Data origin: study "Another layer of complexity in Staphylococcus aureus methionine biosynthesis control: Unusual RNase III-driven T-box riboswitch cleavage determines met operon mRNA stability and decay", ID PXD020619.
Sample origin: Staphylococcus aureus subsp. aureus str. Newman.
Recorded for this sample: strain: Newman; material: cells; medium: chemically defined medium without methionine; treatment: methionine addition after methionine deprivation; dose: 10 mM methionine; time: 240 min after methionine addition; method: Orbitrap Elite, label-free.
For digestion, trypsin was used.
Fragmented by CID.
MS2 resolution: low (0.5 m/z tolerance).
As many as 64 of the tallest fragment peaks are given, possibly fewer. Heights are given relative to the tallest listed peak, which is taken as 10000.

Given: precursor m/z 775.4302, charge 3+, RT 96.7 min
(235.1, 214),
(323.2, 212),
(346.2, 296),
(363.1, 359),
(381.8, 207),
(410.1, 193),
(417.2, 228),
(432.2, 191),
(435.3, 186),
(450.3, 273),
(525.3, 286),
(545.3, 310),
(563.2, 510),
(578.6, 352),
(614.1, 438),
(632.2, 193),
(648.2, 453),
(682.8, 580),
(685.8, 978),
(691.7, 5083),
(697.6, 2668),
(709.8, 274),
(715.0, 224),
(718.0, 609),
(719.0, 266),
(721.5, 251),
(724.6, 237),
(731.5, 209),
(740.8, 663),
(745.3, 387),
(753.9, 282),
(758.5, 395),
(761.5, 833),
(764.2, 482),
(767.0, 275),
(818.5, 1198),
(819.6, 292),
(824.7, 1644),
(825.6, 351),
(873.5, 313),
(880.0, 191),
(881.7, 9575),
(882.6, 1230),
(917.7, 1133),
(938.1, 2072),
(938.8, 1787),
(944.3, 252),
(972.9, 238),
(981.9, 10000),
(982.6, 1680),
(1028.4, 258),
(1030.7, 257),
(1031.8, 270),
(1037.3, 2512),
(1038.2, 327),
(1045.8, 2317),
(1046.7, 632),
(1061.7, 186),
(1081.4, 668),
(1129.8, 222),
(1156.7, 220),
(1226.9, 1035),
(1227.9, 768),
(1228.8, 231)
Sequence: none found
Precursor neutral mass: 2323.269 Da